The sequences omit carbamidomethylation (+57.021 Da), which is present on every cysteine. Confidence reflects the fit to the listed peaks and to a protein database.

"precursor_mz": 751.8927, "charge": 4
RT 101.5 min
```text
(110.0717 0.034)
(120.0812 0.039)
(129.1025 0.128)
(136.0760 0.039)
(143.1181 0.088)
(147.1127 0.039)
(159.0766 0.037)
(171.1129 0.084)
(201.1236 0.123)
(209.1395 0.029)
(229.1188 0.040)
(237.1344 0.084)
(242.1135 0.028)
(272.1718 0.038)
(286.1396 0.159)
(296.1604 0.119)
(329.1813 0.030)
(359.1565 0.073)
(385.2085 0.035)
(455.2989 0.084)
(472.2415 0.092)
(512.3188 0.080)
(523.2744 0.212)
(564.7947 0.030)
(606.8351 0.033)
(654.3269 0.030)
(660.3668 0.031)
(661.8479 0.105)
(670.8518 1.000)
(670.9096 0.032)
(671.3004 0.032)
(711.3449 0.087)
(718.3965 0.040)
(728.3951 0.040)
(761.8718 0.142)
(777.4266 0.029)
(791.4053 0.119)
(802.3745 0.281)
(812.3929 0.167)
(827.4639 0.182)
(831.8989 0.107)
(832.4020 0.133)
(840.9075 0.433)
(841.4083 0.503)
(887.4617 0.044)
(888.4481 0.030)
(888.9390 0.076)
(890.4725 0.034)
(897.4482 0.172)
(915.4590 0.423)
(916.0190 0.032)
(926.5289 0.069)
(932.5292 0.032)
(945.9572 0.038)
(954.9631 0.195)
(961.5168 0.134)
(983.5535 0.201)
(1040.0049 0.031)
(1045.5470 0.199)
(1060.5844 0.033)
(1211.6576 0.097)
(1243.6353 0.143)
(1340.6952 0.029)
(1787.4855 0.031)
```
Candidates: {"ASEAIKGAVVGIDLGTTNSCVAVMEGKQAK": "high"}
Molecular formula: C126H218N36O44S2
Monoisotopic mass: 3003.5369 Da
Mass error: +1.6 ppm
Explained intensity: 55%
Bonds covered: 21 of 29
Protein: Stress-70 protein, mitochondrial (HSPA9, P38646)
Position in protein: 47-76
Neutral mass: 3003.542 Da
Stretches of unproven order: A1-S2, E3-A4, K6-G7, S19-C20, E25-A29
Peak labels: 129.1025 is y1-H2O; 143.1181 is int(AV-CO); 147.1127 is y1; 159.0766 is b2; 171.1129 is int(AV); 201.1236 is y2-NH3; 229.1188 is int(ID); 286.1396 is int(GID); 329.1813 is b7++; 359.1565 is b4; 385.2085 is int(VGID); 472.2415 is b5; 654.3269 is y12++; 660.3668 is y6; 711.3449 is y13++; 728.3951 is b8; 761.8718 is y14++; 791.4053 is y7; 812.3929 is y15++; 827.4639 is b9; 831.8989 is y16-H2O++; 832.4020 is y16-NH3++; 840.9075 is y16++; 841.4083 is y16++ iso1; 888.4481 is y17-H2O++; 888.9390 is y17-NH3++; 890.4725 is y8; 897.4482 is y17++; 926.5289 is b10; 945.9572 is y18-H2O++; 954.9631 is y18++; 961.5168 is y9; 983.5535 is b11; 1040.0049 is y20++; 1060.5844 is y10; 1211.6576 is b13

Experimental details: In terms of species, the sample is from Homo sapiens. Sample conditions: strain: K562; material: cytoplasmic fraction; extract: total protein; method: nanoLC-MS/MS Q Exactive Plus, data-dependent. Fragmentation type: HCD.